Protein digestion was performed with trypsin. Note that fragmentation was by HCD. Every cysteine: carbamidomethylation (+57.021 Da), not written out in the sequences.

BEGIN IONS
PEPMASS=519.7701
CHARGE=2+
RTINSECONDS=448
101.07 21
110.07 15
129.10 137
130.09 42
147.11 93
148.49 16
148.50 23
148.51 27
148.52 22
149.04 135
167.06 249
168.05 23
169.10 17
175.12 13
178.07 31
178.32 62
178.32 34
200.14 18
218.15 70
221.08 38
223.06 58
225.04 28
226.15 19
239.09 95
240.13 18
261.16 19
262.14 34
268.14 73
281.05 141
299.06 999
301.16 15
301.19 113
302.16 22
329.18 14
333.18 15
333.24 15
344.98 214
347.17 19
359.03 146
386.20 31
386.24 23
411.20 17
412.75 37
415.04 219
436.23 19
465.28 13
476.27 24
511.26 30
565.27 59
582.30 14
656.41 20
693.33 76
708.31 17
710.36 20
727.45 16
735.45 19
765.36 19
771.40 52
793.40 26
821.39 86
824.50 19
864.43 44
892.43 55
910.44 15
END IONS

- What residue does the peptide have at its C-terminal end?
  K (lysine).

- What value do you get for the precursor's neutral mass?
  By the relation M = (m/z − 1.00728) × 2, M is 1037.526 Da.

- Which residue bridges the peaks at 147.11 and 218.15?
  Gap 71.04: alanine (A), residue mass 71.04.

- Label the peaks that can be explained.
  147.11 is y1, 218.15 is y2, 302.16 is y5++, 771.40 is y7, 386.20 is y7++, 268.14 is b2, 436.23 is b4, 565.27 is b5, 693.33 is b6, 347.17 is b6++, 821.39 is b7, 411.20 is b7++, 892.43 is b8, 129.10 is y1-H2O, 130.09 is y1-NH3, 200.14 is y2-H2O, 329.18 is y3-NH3, 793.40 is a7, 864.43 is a8, 511.26 is prec-NH3++, 101.07 is Imm-Q

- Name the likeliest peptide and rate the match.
  1. (pyro)-QRPAEQQAK: 0.99